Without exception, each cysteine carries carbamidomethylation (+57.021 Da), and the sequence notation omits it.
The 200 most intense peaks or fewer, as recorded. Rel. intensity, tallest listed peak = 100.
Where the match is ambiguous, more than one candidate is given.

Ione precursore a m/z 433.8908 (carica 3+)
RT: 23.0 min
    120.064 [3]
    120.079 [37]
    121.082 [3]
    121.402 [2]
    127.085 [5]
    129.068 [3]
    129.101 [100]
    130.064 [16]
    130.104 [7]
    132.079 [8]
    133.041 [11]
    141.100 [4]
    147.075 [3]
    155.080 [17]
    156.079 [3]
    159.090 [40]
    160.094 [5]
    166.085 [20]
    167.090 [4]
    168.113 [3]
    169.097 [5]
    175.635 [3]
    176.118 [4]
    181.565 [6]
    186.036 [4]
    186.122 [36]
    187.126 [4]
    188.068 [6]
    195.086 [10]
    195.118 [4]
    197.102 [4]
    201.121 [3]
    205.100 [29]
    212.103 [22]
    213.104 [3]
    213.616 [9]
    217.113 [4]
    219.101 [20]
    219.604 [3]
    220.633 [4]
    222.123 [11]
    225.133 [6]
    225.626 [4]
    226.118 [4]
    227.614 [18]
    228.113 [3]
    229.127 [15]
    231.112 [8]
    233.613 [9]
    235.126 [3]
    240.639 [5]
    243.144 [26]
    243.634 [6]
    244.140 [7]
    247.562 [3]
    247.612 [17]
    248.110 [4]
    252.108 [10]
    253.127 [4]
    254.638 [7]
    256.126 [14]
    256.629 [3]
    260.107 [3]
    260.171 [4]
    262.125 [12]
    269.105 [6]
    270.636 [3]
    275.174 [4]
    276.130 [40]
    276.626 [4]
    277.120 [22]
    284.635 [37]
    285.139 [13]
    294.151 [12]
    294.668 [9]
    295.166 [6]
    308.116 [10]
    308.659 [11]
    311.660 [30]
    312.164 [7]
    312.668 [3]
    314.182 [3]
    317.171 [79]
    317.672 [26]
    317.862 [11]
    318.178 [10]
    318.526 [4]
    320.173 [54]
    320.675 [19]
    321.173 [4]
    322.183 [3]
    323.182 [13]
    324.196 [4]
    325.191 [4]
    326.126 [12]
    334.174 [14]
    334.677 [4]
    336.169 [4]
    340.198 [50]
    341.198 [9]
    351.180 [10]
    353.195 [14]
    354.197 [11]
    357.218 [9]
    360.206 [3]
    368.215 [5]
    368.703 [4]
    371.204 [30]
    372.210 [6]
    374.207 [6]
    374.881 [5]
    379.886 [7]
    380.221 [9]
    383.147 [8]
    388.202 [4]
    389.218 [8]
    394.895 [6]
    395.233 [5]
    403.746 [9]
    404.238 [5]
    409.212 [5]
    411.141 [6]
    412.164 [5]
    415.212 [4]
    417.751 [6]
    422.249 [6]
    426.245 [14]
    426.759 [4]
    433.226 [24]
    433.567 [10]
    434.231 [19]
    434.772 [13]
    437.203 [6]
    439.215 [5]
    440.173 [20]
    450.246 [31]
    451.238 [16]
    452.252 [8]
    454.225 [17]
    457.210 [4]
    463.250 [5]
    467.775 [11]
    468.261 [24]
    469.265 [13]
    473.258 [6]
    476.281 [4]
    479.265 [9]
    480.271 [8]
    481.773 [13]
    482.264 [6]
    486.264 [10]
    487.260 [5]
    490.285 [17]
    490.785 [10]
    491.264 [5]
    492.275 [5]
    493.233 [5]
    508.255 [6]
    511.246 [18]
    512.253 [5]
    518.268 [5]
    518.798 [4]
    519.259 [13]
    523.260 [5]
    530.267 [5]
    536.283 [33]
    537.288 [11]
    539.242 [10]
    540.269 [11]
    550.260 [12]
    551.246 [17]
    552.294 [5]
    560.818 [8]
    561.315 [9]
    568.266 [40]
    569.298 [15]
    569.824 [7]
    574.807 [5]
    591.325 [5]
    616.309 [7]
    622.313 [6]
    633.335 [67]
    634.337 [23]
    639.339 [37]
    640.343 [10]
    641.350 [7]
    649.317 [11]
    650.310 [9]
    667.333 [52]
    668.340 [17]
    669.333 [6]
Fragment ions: 166.09 is y1 +F, 479.27 is y4 +GKQ, 536.28 is y5 +G, 633.34 is y6 +P, 317.17 is y6++, 186.12 is b2 +KG, 454.23 is b4 +MH, 227.61 is b4++, 511.25 is b5 +G, 256.13 is b5++, 568.27 is b6 +G, 284.64 is b6++, 667.33 is b7 +V, 334.17 is b7++, 277.12 is y2-NH3, 519.26 is y5-NH3, 616.31 is y6-NH3, 308.66 is y6-NH3++, 415.21 is y9-NH3++, 168.11 is b2-H2O, 169.10 is b2-NH3, 437.20 is b4-NH3, 219.10 is b4-NH3++, 493.23 is b5-H2O, 247.61 is b5-NH3++, 550.26 is b6-H2O, 551.25 is b6-NH3, 649.32 is b7-H2O, 650.31 is b7-NH3, 540.27 is a6, 639.34 is a7, 212.10 is PGG internal, 243.14 is GGK internal, 252.11 is HGG internal, 314.18 is GKQ internal, 326.13 is GMH internal, 340.20 is PGGK internal, 351.18 is HGGV internal, 371.20 is GGKQ internal, 383.15 is GMHG internal, 120.08 is immonium F, 121.08 is immonium F isotope, 167.09 is y1 isotope, 187.13 is b2 isotope, 213.10 is PGG internal isotope, 219.60 is b4-NH3++ isotope, 228.11 is b4++ isotope, 248.11 is b5-NH3++ isotope, 256.63 is b5++ isotope, 285.14 is b6++ isotope, 317.67 is y6++ isotope, 334.68 is b7++ isotope, 341.20 is PGGK internal isotope, 372.21 is GGKQ internal isotope, 512.25 is b5 isotope, 537.29 is y5 isotope, 634.34 is y6 isotope, 640.34 is a7 isotope, 641.35 is a7 2nd isotope, 668.34 is b7 isotope
Proposed peptide: KGMHGGVPGGKQF
Confidence: 98%
PTMs: none; Elemental formula: C57H90N18O15S; Calculated mass: 1298.6554 Da; From protein: Extracellular glycoprotein lacritin (LACRT, Q9GZZ8); Position in protein: 104-116; Taxon: Homo sapiens; Neutral mass: 1298.651 Da; Residues whose order the peaks leave open: K1-G2, M3-H4, G10-Q12

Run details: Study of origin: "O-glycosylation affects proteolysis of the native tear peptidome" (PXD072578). Biological source: Homo sapiens. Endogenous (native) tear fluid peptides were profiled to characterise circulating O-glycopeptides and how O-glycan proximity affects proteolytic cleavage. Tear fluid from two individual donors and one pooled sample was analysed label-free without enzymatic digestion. Experimental condition: material: tear fluid; extract: endogenous peptides (10 kDa filtrate). Enzyme: none (no digestion step). Instrument used: Orbitrap Eclipse. Fragmentation used: HCD.